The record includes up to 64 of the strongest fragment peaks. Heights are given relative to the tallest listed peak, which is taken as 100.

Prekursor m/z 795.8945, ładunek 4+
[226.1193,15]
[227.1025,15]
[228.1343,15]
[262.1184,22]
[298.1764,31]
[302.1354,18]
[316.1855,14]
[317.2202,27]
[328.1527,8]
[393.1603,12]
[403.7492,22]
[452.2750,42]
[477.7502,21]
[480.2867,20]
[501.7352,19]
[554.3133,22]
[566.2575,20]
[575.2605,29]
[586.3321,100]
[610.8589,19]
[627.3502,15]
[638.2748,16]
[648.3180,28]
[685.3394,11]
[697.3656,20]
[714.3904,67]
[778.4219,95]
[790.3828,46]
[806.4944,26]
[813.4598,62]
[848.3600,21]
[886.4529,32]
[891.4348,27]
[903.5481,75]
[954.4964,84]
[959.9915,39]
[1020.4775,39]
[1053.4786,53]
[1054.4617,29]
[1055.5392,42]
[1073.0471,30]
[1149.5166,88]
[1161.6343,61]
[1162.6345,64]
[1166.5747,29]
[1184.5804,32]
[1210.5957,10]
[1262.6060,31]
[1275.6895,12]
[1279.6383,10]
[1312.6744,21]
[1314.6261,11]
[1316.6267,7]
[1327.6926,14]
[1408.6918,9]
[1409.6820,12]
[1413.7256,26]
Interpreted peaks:
y_3 +IGK: 317.22
y_4 +Y: 480.29
y_5 +F: 627.35
y_8 +PET: 954.50
y_8++: 477.75
y_9 +T: 1055.54
y_10 +E: 1184.58
y_11 +K: 1312.67
y_12 +T: 1413.73
y_15++ +NML: 886.45
y_16++ +F: 959.99
b_7: 790.38
b_8 +T: 891.43
b_9 +E: 1020.48
b_10 +E: 1149.52
b_10++: 575.26
b_11 +I: 1262.61
b_12 +F: 1409.68
y_10-H2O: 1166.57
b_9-H2O++: 501.74
b_10-H2O++: 566.26
internal PE: 227.10
internal FN: 262.12
internal ETP: 328.15
internal FNM: 393.16
Leading candidate: TAYRSPNTEEIFNMLTKETPETFYIGK
Match confidence: almost certain, 99%
Could also be: none found
Formula: C143H218N34O46S | Theoretical neutral mass: 3179.5485 Da | Mass error: +0.1 ppm | Explained intensity: 42% | Cleavages seen: 14 of 26 | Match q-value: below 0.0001 | Neutral mass: 3179.549 Da

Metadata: This one is from Mus musculus. Experimental condition: material: nuclear extract; extract: GFP-trap immunoprecipitate. The protein sample was treated with trypsin for digestion. MS instrument: Q Exactive HF-X | fragmentation: HCD.